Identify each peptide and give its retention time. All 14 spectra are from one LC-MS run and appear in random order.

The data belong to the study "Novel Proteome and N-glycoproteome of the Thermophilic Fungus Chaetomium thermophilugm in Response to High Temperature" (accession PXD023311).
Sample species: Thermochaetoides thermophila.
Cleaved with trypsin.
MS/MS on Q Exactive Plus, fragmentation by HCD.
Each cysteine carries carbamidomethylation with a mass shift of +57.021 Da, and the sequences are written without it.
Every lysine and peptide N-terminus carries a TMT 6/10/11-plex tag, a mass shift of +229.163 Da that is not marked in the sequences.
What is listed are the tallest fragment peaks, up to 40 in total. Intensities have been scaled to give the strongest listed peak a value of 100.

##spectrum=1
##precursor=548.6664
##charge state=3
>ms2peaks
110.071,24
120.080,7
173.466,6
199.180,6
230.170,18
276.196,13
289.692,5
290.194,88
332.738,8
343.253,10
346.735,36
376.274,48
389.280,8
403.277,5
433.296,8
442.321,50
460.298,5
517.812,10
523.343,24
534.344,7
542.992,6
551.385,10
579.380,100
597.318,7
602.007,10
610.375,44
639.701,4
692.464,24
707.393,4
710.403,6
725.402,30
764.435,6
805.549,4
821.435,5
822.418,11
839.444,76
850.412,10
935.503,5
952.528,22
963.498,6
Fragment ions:
y1 +K 376.274
y2 +F 523.343
y3 +S 610.375
y4 +D 725.402
y5 +N 839.444
y6 +I 952.528
b1 +L 343.253
b2 +V 442.321
b3 +H 579.380
b3 2+ 290.194
b4 +L 692.464
b4 2+ 346.735
b5 +I 805.549
b5 2+ 403.277
b6 2+ +N 460.298
b7 2+ +D 517.812
y4-H2O 707.393
y5-H2O 821.435
y5-NH3 822.418
y6-NH3 935.503
a3 551.385
parent-NH3 3+ 542.992
imm(H) 110.071
imm(F) 120.080
whole tag 230.170
Sequence: LVHLINDSFK
Assignment confidence: 99%
Other contenders: nothing close
RT (min): 25.6

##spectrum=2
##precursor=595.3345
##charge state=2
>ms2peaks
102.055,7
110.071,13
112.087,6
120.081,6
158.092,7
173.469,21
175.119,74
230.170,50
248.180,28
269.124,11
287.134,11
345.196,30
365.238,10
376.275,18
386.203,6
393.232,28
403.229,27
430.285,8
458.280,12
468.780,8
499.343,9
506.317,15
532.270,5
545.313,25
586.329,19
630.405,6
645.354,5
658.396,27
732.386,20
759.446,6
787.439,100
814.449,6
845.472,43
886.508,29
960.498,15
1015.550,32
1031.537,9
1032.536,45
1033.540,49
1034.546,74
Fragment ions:
y1 +R 175.119
y3 +VE 403.229
y4 +E 532.270
y5 +I 645.354
y6 +S 732.386
y7 +I 845.472
b1 +D 345.196
b2 +I 458.280
b3 +S 545.313
b4 +I 658.396
b5 +E 787.439
b6 +V 886.508
b7 +E 1015.550
y1-NH3 158.092
y2-NH3 287.134
y3-NH3 386.203
a2 430.285
a4 630.405
a5 759.446
parent-H2O 2+ 586.329
imm(E) 102.055
imm(R-NH3) 112.087
whole tag 230.170
Sequence: DISIEVER
Assignment confidence: 99%
Other contenders: nothing close
RT (min): 19.0

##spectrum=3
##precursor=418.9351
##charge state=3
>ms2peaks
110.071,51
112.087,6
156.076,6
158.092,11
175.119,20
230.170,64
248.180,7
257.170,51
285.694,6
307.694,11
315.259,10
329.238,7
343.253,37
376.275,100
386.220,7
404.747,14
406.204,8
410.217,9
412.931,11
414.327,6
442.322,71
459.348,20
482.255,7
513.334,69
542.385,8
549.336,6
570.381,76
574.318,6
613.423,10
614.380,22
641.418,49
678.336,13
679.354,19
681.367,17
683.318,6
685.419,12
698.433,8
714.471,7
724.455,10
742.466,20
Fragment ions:
y1 +K 376.275
y2 +H 513.334
y2 2+ 257.170
y3 +T 614.380
y3 2+ 307.694
y4 +A 685.419
b1 +L 343.253
b2 +V 442.322
b3 +Q 570.381
b4 +A 641.418
b5 +T 742.466
b5-H2O 724.455
a1 315.259
a2 414.327
a3 542.385
a4 613.423
a5 714.471
parent-H2O 3+ 412.931
imm(H) 110.071
whole tag 230.170
Sequence: LVQATHK
Assignment confidence: 99%
Other contenders: nothing close
RT (min): 11.2

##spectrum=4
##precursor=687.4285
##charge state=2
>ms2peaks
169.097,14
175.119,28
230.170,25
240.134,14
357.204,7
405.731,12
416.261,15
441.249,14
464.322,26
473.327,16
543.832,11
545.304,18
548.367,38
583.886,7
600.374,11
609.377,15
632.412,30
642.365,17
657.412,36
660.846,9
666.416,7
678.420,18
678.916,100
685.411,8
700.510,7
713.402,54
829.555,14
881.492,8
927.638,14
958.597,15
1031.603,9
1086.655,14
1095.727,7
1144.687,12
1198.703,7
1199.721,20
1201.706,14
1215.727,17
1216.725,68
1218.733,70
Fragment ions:
y1 +R 175.119
y3 +QL 416.261
y4 +E 545.304
y6 +KE 1031.603
b2 +LK 700.510
b3 +E 829.555
b4 +E 958.597
b5 +Q 1086.655
b5 2+ 543.832
b6 2+ +L 600.374
parent-H2O 2+ 678.420
parent-NH3 2+ 678.916
whole tag 230.170
Sequence: LKEEQLR
Assignment confidence: 99%
Other contenders: nothing close
RT (min): 12.5

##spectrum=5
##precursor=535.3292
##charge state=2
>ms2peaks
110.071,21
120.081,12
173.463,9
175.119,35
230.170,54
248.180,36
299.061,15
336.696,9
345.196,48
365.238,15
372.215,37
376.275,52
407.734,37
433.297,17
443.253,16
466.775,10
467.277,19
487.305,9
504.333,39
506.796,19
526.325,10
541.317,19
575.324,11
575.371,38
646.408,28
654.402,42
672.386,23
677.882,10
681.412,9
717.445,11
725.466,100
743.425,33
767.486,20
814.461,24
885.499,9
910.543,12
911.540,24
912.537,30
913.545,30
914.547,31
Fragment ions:
y1 +R 175.119
y6 725.466
b1 +D 345.196
b3 +PV 541.317
b4 +L 654.402
b5 +I 767.486
parent-H2O 2+ 526.325
whole tag 230.170
Sequence: DPVLIQR
Assignment confidence: 98%
Other contenders: nothing close
RT (min): 15.9

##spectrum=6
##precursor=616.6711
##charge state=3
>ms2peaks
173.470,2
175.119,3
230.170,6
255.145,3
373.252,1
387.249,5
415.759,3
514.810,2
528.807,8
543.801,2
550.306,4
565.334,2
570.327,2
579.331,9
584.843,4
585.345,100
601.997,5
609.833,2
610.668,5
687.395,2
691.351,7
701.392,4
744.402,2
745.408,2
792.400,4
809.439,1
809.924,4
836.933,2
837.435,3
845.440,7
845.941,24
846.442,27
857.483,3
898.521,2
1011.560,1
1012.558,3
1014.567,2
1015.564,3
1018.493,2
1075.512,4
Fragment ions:
y1 +R 175.119
y6 691.351
y7 +T 792.400
y9 +PE 1018.493
y10 +G 1075.512
b3 2+ +GKE 387.249
b4 2+ +G 415.759
b6 2+ +PE 528.807
b7 2+ +T 579.331
b9 2+ +PF 701.392
b7-H2O 2+ 570.327
parent-H2O 3+ 610.668
whole tag 230.170
Sequence: GKEGPETPFSQGR
Assignment confidence: 99%
Other contenders: nothing close
RT (min): 13.6

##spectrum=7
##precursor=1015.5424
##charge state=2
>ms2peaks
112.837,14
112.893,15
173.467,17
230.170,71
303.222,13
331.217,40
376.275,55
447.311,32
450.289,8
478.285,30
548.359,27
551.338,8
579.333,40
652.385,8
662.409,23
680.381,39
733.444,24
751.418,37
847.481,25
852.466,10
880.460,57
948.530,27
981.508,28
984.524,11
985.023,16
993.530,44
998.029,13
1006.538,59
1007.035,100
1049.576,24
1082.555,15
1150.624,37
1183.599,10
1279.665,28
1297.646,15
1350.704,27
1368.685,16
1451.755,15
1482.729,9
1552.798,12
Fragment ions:
y1 +K 376.275
y2 +A 447.311
y3 +T 548.359
y4 +N 662.409
y5 +A 733.444
y6 +N 847.481
y7 +T 948.530
y8 +T 1049.576
y9 +T 1150.624
y10 +E 1279.665
y11 +A 1350.704
y12 +T 1451.755
y13 +T 1552.798
b1 +T 331.217
b2 +F 478.285
b3 +T 579.333
b4 +T 680.381
b5 +A 751.418
b6 +E 880.460
b7 +T 981.508
b8 +T 1082.555
b9 +T 1183.599
b10 +N 1297.646
b11 +A 1368.685
b12 +N 1482.729
a1 303.222
a2 450.289
a3 551.338
a4 652.385
a6 852.466
parent-H2O 2+ 1006.538
parent-NH3 2+ 1007.035
whole tag 230.170
Sequence: TFTTAETTTNANTAK
Assignment confidence: 99%
Other contenders: nothing close
RT (min): 14.9

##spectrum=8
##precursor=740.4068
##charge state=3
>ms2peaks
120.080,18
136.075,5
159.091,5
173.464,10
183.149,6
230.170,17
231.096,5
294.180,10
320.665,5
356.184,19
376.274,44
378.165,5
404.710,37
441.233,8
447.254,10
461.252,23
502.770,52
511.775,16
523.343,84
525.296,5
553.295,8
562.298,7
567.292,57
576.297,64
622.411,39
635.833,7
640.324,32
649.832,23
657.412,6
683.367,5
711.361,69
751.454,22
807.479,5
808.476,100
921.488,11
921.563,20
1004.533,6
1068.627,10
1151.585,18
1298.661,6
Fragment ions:
y1 +K 376.274
y2 +F 523.343
y3 +V 622.411
y4 +E 751.454
y5 +G 808.476
y6 +L 921.563
y7 +F 1068.627
b3 +SHA 525.296
b4 +D 640.324
b4 2+ 320.665
b5 +A 711.361
b5 2+ 356.184
b6 2+ +P 404.710
b7 +L 921.488
b7 2+ 461.252
b8 2+ +T 511.775
b9 +E 1151.585
b9 2+ 576.297
b10 +F 1298.661
b10 2+ 649.832
b8-H2O 1004.533
b8-H2O 2+ 502.770
b9-H2O 2+ 567.292
a5 683.367
internal TE 231.096
internal TEF 378.165
internal PLTE 441.233
imm(F) 120.080
whole tag 230.170
Sequence: SHADAPLTEFLGEVFK
Assignment confidence: 99%
Other contenders: nothing close
RT (min): 34.1

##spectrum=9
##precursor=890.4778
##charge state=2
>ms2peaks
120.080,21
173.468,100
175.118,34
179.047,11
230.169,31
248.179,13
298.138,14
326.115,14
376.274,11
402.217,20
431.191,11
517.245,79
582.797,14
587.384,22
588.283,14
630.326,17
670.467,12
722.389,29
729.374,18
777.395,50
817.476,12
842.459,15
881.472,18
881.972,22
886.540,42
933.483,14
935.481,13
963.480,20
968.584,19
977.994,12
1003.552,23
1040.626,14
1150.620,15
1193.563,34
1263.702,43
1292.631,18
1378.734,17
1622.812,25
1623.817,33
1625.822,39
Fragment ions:
y1 +R 175.118
y5 587.384
y7 +TE 817.476
y8 +W 1003.552
y9 +F 1150.620
y10 +L 1263.702
y11 +D 1378.734
b2 +GD 402.217
b3 +D 517.245
b4 +L 630.326
b5 +F 777.395
b6 +W 963.480
b8 +TE 1193.563
b9 +V 1292.631
a6 935.481
parent-H2O 2+ 881.472
imm(F) 120.080
whole tag 230.169
parent-H2O 2+ iso1 881.972
Sequence: GDDLFWTEVLSLR
Assignment confidence: 99%
Other contenders: nothing close
RT (min): 35.9

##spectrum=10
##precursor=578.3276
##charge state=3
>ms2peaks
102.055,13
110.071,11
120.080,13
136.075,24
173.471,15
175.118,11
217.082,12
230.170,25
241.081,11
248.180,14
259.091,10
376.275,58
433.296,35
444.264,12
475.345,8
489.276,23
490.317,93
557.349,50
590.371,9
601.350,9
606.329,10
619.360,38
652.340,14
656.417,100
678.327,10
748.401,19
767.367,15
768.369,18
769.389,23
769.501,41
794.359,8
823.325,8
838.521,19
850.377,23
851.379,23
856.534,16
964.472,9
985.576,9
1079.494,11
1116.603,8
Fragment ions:
y1 +K 376.275
y2 +G 433.296
y3 +G 490.317
y4 +E 619.360
y5 +E 748.401
y7 +SE 964.472
b2 +DV 444.264
b3 +L 557.349
b4 +V 656.417
b5 +L 769.501
b6 +S 856.534
b7 +E 985.576
y4-H2O 601.350
b6-H2O 838.521
internal SE 217.082
internal EE-H2O 241.081
internal EE 259.091
imm(E) 102.055
whole tag 230.170
Sequence: DVLVLSEEEGGK
Assignment confidence: 99%
Other contenders: nothing close
Probably mixed in: FDGEDGLDYGGLSR/3 at m/z 577.27, with y1 175.118, y5 489.276, y6 652.340, b4 678.327, y7 767.367, b6 850.377
RT (min): 24.1

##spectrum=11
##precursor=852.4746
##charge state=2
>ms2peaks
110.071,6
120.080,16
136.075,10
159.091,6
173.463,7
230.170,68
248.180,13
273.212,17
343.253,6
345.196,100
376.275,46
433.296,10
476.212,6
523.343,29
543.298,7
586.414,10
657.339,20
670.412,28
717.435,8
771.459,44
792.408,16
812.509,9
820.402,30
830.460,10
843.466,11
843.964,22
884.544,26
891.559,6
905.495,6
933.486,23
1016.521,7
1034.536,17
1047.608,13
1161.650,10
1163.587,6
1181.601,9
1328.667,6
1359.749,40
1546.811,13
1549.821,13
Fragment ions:
y1 +K 376.275
y2 +F 523.343
y3 +F 670.412
y4 +T 771.459
y5 +L 884.544
y6 +Y 1047.608
y7 +N 1161.650
y9 +PT 1359.749
b1 +D 345.196
b3 +PT 543.298
b4 +N 657.339
b5 +Y 820.402
b6 +L 933.486
b7 +T 1034.536
b8 +F 1181.601
b9 +F 1328.667
b7-H2O 1016.521
b8-H2O 1163.587
a5 792.408
a6 905.495
parent-H2O 2+ 843.466
parent-NH3 2+ 843.964
internal PTNY 476.212
imm(F) 120.080
imm(Y) 136.075
whole tag 230.170
Sequence: DPTNYLTFFK
Assignment confidence: 99%
Other contenders: nothing close
RT (min): 32.9

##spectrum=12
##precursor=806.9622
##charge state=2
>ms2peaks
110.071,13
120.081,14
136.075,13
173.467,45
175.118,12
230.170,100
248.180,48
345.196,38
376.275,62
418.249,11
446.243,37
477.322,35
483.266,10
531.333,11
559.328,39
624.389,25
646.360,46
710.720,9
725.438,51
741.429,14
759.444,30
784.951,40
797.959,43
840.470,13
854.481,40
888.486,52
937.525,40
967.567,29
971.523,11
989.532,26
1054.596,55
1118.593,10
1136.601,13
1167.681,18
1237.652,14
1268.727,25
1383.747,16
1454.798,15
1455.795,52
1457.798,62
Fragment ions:
y1 +K 376.275
y2 +T 477.322
y3 +F 624.389
y4 +T 725.438
y5 +E 854.481
y6 +L 967.567
y7 +S 1054.596
y8 +L 1167.681
y9 +T 1268.727
b1 +D 345.196
b2 +T 446.243
b3 +L 559.328
b4 +S 646.360
b5 +L 759.444
b6 +E 888.486
b7 +T 989.532
b8 +F 1136.601
b9 +T 1237.652
b5-H2O 741.429
b7-H2O 971.523
b8-H2O 1118.593
a2 418.249
a3 531.333
parent-H2O 2+ 797.959
imm(F) 120.081
whole tag 230.170
Sequence: DTLSLETFTK
Assignment confidence: 99%
Other contenders: nothing close
RT (min): 27.1

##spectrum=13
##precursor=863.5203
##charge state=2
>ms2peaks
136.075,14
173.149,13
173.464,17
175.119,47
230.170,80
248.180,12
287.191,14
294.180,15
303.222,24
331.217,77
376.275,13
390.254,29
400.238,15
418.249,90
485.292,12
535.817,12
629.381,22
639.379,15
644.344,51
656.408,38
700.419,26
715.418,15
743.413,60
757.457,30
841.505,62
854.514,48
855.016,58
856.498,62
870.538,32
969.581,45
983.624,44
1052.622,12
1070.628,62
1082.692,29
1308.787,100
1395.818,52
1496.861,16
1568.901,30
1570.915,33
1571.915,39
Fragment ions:
y1 +R 175.119
y6 656.408
y7 +T 757.457
y8 +L 870.538
y9 +L 983.624
y10 +V 1082.692
y12 +PE 1308.787
y13 +S 1395.818
b1 +T 331.217
b2 +S 418.249
b4 +PE 644.344
b5 +V 743.413
b6 +L 856.498
b7 +L 969.581
b8 +T 1070.628
y6-NH3 639.379
b2-H2O 400.238
b8-H2O 1052.622
a1 303.222
a2 390.254
a5 715.418
parent-H2O 2+ 854.514
whole tag 230.170
parent-H2O 2+ iso1 855.016
Sequence: TSPEVLLTPLTVAR
Assignment confidence: 99%
Other contenders: nothing close
RT (min): 29.5

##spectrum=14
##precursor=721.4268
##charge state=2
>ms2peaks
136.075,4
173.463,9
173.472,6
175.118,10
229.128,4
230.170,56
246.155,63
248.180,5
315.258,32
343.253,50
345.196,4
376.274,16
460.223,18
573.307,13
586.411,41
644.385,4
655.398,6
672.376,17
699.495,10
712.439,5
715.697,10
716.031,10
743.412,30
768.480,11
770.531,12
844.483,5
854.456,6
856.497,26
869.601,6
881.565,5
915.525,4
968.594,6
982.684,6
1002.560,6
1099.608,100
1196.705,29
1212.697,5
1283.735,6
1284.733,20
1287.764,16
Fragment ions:
y1 +R 175.118
y2 +A 246.155
y8 844.483
y9 +A 915.525
y10 +S 1002.560
y11 +P 1099.608
b1 +L 343.253
b5 655.398
b6 +I 768.480
b7 +L 881.565
b8 +S 968.594
b10 +LD 1196.705
y2-NH3 229.128
a1 315.258
whole tag 230.170
Sequence: LPSAGILSLDAR
Assignment confidence: 90%
Other contenders: nothing close
RT (min): 28.0